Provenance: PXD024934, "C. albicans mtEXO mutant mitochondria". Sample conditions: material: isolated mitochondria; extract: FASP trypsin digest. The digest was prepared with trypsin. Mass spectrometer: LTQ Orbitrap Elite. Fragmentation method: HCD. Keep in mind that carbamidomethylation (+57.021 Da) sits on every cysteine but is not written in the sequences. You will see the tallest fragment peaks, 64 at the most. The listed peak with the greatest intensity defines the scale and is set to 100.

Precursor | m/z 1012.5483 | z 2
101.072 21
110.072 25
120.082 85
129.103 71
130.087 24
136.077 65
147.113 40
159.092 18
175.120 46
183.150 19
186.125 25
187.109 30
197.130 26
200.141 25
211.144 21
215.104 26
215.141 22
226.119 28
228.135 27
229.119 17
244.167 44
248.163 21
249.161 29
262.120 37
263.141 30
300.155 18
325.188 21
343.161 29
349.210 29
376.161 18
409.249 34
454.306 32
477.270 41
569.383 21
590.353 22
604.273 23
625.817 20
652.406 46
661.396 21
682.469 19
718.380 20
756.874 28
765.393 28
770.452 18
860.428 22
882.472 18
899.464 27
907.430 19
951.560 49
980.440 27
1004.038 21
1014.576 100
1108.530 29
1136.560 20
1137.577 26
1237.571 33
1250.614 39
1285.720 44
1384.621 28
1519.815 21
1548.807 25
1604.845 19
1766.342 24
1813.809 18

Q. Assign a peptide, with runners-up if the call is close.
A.
  FNDRDVILYNIALGATTK (99%)

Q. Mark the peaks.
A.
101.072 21 n/a
110.072 25 n/a
120.082 85 immonium F
129.103 71 y1-18
130.087 24 y1-17
136.077 65 immonium Y
147.113 40 y1
159.092 18 n/a
175.120 46 n/a
183.150 19 n/a
186.125 25 n/a
187.109 30 n/a
197.130 26 n/a
200.141 25 n/a
211.144 21 n/a
215.104 26 n/a
215.141 22 n/a
226.119 28 n/a
228.135 27 n/a
229.119 17 n/a
244.167 44 n/a
248.163 21 y2
249.161 29 n/a
262.120 37 b2
263.141 30 n/a
300.155 18 n/a
325.188 21 n/a
343.161 29 n/a
349.210 29 y3
376.161 18 n/a
409.249 34 n/a
454.306 32 n/a
477.270 41 y5
569.383 21 n/a
590.353 22 y6
604.273 23 n/a
625.817 20 b10^2+
652.406 46 n/a
661.396 21 y7
682.469 19 n/a
718.380 20 n/a
756.874 28 n/a
765.393 28 n/a
770.452 18 n/a
860.428 22 b7
882.472 18 n/a
899.464 27 n/a
907.430 19 n/a
951.560 49 n/a
980.440 27 n/a
1004.038 21 p-17^2+
1014.576 100 n/a
1108.530 29 n/a
1136.560 20 b9
1137.577 26 n/a
1237.571 33 n/a
1250.614 39 b10
1285.720 44 n/a
1384.621 28 n/a
1519.815 21 n/a
1548.807 25 n/a
1604.845 19 b14
1766.342 24 n/a
1813.809 18 n/a